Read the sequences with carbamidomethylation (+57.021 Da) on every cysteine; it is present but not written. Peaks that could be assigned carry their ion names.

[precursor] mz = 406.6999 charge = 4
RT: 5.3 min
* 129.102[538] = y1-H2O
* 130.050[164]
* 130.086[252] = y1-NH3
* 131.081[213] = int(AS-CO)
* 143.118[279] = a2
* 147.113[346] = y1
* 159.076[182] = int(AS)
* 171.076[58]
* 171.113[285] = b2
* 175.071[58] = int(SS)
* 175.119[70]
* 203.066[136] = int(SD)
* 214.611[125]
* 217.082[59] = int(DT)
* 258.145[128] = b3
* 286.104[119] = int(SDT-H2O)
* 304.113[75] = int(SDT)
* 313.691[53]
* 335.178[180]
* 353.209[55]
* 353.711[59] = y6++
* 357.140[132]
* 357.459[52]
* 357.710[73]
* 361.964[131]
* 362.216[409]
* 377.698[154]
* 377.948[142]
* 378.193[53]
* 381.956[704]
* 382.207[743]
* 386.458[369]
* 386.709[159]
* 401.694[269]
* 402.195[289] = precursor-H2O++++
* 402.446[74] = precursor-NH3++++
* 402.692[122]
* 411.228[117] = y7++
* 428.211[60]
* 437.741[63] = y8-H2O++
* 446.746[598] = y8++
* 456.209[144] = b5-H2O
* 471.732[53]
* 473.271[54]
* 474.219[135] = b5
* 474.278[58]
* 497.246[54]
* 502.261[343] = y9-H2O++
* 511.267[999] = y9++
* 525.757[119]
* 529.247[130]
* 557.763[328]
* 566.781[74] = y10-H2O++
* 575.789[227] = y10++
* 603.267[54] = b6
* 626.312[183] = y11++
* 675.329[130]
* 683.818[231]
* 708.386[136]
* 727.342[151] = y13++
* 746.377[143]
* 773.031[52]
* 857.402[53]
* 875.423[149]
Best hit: VASDTEEADRTSSKK
Reliability: near certain, 99%
Not ruled out: none close
Molecular formula: C64H110N20O29
Calculated monoisotopic mass: 1622.7748 Da
Precursor error: -2.6 ppm
Cleavages seen: 9 of 14
Protein match: Arginine-glutamic acid dipeptide repeats protein (RERE, Q9P2R6)
Protein positions: 654-668
Neutral mass: 1622.770 Da
Stretches of unproven order: V1-A2, R10-K14

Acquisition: Sample organism: Homo sapiens. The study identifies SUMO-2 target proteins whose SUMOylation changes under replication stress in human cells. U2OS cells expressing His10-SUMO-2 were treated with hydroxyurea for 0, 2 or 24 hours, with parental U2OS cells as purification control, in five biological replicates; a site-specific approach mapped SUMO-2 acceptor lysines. The sample: strain: U2OS; treatment: hydroxyurea; time: 2 h; extract: His10-SUMO-2 conjugate purification (denaturing). Protein digestion was performed with trypsin. The fragmentation method was HCD.